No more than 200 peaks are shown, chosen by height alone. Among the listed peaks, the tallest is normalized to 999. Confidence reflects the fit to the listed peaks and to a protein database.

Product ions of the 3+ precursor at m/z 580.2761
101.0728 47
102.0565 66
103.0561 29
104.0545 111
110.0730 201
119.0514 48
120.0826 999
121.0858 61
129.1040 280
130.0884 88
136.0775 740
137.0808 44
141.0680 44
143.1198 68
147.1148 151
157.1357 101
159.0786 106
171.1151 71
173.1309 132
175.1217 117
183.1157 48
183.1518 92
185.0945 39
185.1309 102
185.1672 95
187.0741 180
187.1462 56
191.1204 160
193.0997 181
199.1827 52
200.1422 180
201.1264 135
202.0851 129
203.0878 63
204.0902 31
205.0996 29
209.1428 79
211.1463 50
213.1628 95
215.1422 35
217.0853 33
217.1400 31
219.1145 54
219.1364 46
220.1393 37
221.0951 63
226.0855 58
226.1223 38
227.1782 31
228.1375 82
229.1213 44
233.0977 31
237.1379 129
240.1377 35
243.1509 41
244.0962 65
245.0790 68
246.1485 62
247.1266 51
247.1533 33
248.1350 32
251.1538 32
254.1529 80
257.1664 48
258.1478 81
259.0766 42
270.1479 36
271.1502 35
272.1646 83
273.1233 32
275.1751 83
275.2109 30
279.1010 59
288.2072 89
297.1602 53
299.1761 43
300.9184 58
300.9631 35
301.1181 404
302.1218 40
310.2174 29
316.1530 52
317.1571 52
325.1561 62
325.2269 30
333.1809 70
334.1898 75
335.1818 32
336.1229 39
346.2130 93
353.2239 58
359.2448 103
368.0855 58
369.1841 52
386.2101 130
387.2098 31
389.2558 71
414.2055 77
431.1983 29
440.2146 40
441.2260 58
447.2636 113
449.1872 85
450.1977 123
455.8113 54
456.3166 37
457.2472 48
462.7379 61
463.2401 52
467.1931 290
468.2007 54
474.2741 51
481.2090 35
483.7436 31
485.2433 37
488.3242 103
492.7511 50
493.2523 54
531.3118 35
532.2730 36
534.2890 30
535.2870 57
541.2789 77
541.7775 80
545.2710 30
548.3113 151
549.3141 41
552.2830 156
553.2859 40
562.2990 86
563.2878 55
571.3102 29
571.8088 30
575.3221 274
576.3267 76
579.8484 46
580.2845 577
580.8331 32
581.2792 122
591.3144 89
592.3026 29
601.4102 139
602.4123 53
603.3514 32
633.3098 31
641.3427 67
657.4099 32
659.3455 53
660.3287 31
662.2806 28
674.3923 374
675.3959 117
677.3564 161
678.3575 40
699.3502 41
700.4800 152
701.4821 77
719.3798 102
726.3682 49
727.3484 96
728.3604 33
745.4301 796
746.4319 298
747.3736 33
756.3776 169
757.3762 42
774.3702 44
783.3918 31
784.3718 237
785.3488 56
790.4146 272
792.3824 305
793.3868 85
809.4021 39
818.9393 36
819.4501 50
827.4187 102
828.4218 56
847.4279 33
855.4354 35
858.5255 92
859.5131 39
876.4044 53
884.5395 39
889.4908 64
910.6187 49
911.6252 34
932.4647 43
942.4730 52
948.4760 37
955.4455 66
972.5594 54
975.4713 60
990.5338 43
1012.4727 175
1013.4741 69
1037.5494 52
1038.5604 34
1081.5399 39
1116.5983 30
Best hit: HVDDIFGYDETTAQK
ID confidence: high
Chemical formula: C76H111N19O28
Matched intensity: 31%
Bond coverage: 11 of 14
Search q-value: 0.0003
Neutral mass: 1737.806 Da
Order not shown by the fragments: H1-V2, I5-F6
Assignments: 101.0728 -> imm. Q | 102.0565 -> imm. E | 110.0730 -> imm. H | 120.0826 -> imm. F | 121.0858 -> imm. F isotope | 129.1040 -> y(1)-H2O | 130.0884 -> y(1)-NH3 | 136.0775 -> imm. Y | 137.0808 -> imm. Y isotope | 147.1148 -> y(1) | 209.1428 -> a(2) | 237.1379 -> b(2) | 257.1664 -> y(2)-H2O | 258.1478 -> y(2)-NH3 | 275.1751 -> y(2) | 336.1229 -> GYD internal | 346.2130 -> y(3) | 447.2636 -> y(4) | 449.1872 -> b(4)-H2O | 467.1931 -> b(4) | 468.2007 -> b(4) isotope | 548.3113 -> y(5) | 549.3141 -> y(5) isotope | 659.3455 -> y(6)-H2O | 660.3287 -> y(6)-NH3 | 677.3564 -> y(6) | 678.3575 -> y(6) isotope | 727.3484 -> b(6) | 756.3776 -> a(7) | 757.3762 -> a(7) isotope | 774.3702 -> y(7)-H2O | 784.3718 -> b(7) | 792.3824 -> y(7) | 793.3868 -> y(7) isotope | 955.4455 -> y(8) | 1012.4727 -> y(9) | 1013.4741 -> y(9) isotope
Probable second peptide in the scan: GENIAVTDALR, charge 2, m/z 579.82; its peaks: 175.1217 -> y(1) | 187.0741 -> b(2) | 288.2072 -> y(2) | 301.1181 -> b(3) | 359.2448 -> y(3) | 414.2055 -> b(4) | 474.2741 -> y(4) | 485.2433 -> b(5) | 575.3221 -> y(5) | 674.3923 -> y(6) | 745.4301 -> y(7) | 972.5594 -> y(9)

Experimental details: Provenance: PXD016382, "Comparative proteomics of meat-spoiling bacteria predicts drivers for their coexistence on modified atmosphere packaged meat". The sample: material: bacterial cells; medium: meat simulation medium; time: exponential growth phase. enzyme=trypsin. Spectra from Q Exactive HF-X, fragmentation method HCD.